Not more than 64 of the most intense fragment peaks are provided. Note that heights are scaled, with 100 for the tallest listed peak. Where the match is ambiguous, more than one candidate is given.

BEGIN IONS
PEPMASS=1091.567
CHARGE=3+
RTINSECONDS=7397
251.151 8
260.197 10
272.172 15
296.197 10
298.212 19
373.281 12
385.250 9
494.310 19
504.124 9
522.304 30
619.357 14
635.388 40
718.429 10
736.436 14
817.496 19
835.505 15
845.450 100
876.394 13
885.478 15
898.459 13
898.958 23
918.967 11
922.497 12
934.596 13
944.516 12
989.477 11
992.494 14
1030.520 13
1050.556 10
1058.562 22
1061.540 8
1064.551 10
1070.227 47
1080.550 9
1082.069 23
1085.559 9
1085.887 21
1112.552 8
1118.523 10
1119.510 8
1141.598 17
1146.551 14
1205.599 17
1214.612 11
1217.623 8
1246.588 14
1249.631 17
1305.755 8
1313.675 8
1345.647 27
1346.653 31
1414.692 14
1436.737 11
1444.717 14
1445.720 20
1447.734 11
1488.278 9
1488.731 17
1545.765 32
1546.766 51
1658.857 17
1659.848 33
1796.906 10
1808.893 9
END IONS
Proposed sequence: LAIFSDKFQTGLDLEFNKM[Oxidation]NVPESFLPR
Posterior probability: 0.90
Other candidates: none
Share of listed intensity explained: 44%
Bond coverage: 16 of 27
From protein: Vitellogenin (NEMVEDRAFT_v1g205229, A7S177)
Measured neutral mass: 3271.679 Da
Order taken from the database: L1-I3, S5-D6, G11-D13, L14-F16, N17-K18, P22-E23, S24-F25, P27-R28
Explained peaks: 272.172 = y2 | 298.212 = b3 | 385.250 = y3 | 619.357 = y5 | 845.450 = y7 | 918.967 = y15²⁺ | 922.497 = b8 | 944.516 = y8 | 992.494 = y25³⁺ | 1050.556 = b9 | 1058.562 = y9 | 1061.540 = y18²⁺ | 1070.227 = precursor-CH4SO³⁺ | 1085.559 = precursor-H2O³⁺ | 1085.887 = precursor-NH3³⁺ | 1141.598 = y10-CH4SO | 1205.599 = y10 | 1214.612 = b21²⁺ | 1217.623 = y21-CH4SO²⁺ | 1249.631 = y21²⁺ | 1313.675 = y22²⁺ | 1414.692 = y24²⁺ | 1436.737 = b13 | 1444.717 = b25²⁺ | 1447.734 = y12 | 1659.848 = y14-CH4SO | 1808.893 = b16-NH3

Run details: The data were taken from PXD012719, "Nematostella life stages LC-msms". Species sampled: Nematostella vectensis. Enzyme: trypsin. MS2 spectra: HCD, acquired on Q Exactive.